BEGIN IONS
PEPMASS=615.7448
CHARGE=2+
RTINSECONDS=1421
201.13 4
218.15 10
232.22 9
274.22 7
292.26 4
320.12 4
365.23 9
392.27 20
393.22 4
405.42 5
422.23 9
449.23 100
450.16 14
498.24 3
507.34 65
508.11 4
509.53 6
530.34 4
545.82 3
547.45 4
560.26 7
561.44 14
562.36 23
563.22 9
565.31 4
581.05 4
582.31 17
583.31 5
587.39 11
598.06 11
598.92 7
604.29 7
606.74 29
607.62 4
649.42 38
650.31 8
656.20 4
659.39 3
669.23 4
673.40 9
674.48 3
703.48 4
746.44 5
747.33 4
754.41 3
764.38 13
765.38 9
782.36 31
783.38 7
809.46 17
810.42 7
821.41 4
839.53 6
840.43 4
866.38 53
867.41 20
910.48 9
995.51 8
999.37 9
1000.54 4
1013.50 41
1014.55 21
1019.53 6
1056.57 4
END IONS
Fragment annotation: 232.22 (y2), 392.27 (y3), 449.23 (y4), 562.36 (y5), 649.42 (y6), 809.46 (y7), 405.42 (y7^2), 866.38 (y8), 1013.50 (y9), 507.34 (y9^2), 587.39 (y10^2), 218.15 (b2), 365.23 (b3), 422.23 (b4), 582.31 (b5), 669.23 (b6), 782.36 (b7), 839.53 (b8), 999.37 (b9), 1056.57 (b10), 995.51 (y9-H2O), 764.38 (b7-H2O), 821.41 (b8-H2O), 754.41 (a7), 606.74 (precursor-H2O^2), 393.22 (y3 13C), 450.16 (y4 13C), 563.22 (y5 13C), 583.31 (b5 13C), 650.31 (y6 13C), 783.38 (b7 13C), 810.42 (y7 13C), 867.41 (y8 13C), 1000.54 (b9 13C), 1014.55 (y9 13C)
Match: GC(+57.02)FGC(+57.02)SIGC(+57.02)GR, probability 99%
Modifications: carbamidomethylation on C2, carbamidomethylation on C5 and carbamidomethylation on C9
Calculated mass: 1229.4740 Da
Precursor mass error: +0.9 ppm

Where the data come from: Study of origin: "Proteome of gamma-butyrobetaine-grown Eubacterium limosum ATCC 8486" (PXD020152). Material from Eubacterium limosum was analysed. Sample details: strain: ATCC 8486; genome: CP019962.1; material: cells; treatment: gamma-butyrobetaine as growth substrate; dose: 50 mM; medium: defined anaerobic low salt medium. The protein sample was treated with trypsin for digestion. Run on Orbitrap Fusion. Fragment m/z values are accurate only to about 0.5.